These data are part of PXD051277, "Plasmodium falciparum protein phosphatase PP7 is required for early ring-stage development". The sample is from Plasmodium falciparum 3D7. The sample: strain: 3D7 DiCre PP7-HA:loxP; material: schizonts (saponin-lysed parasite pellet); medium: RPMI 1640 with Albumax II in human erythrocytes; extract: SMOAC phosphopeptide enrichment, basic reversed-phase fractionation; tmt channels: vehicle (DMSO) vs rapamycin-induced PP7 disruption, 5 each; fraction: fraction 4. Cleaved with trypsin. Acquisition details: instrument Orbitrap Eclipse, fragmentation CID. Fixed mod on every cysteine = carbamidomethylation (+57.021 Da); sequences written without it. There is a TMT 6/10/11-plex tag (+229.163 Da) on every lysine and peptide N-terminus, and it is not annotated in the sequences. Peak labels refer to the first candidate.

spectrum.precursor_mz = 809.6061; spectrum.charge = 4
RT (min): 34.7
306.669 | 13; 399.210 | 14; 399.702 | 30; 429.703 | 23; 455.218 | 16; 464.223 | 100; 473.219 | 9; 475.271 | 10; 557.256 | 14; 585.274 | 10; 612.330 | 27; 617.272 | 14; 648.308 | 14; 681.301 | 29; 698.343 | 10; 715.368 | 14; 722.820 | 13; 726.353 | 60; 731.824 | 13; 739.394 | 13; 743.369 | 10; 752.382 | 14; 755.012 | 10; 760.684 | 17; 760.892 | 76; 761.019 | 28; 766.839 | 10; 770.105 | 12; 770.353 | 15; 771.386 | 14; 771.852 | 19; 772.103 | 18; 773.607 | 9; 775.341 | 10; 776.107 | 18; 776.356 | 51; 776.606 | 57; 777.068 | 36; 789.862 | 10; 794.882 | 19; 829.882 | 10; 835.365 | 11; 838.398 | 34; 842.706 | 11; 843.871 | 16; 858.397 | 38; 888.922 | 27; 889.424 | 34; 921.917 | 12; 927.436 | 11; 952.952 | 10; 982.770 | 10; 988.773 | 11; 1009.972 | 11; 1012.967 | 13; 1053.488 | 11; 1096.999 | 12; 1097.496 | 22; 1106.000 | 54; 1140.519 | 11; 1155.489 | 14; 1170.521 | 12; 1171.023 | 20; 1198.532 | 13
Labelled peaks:
m/z 399.210: y3
m/z 585.274: y5
m/z 399.702: y7 2+
m/z 927.436: y8
m/z 464.223: y8 2+
m/z 557.256: y10 2+
m/z 475.271: b3
m/z 612.330: b4
m/z 306.669: b4 2+
m/z 743.369: b5
m/z 858.397: b6
m/z 429.703: b6 2+
m/z 473.219: b7 2+
m/z 617.272: b10 2+
m/z 681.301: b11 2+
m/z 731.824: b12 2+
m/z 775.341: b13 2+
m/z 843.871: b14 2+
m/z 921.917: b16 2+
m/z 455.218: y8-H2O 2+
m/z 648.308: y12-H3PO4 2+
m/z 726.353: y14-H3PO4 2+
m/z 794.882: y15-H3PO4 2+
m/z 838.398: y16-H3PO4 2+
m/z 888.922: y17-H3PO4 2+
m/z 952.952: y18-H3PO4 2+
m/z 1009.972: y19-H3PO4 2+
m/z 1053.488: y20-H3PO4 2+
m/z 1096.999: y21-H3PO4 2+
m/z 1140.519: y22-H3PO4 2+
m/z 722.820: b12-H2O 2+
m/z 835.365: b14-NH3 2+
m/z 1012.967: b18-H3PO4 2+
m/z 1106.000: b20-H3PO4 2+
m/z 1170.521: b21-H3PO4 2+
m/z 889.424: y17-H3PO4 2+ isotope
m/z 1097.496: y21-H3PO4 2+ isotope
m/z 1171.023: b21-H3PO4 2+ isotope
Match: GTSHMDSSSNQTSHGVIS[+79.9663]ADEGRGEHSR - very strong, 99%
Modified residues: phosphorylation on S18 | Elemental formula: C121[13C]4H201N43[15N]O53PS | Mass error: +0.1 ppm | Share of listed intensity explained: 61% | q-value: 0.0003 | Source protein: Glideosome-associated protein 40, putative (PF3D7_0515700, Q8I3V1) | Protein's organism: Plasmodium falciparum | Observed mass: 3234.395 Da | Order not fixed by the main ion series: G1-S3, S8-N10, G15-V16, I17-S18, A19-D20, G22-R23, G24-E25, H26-R28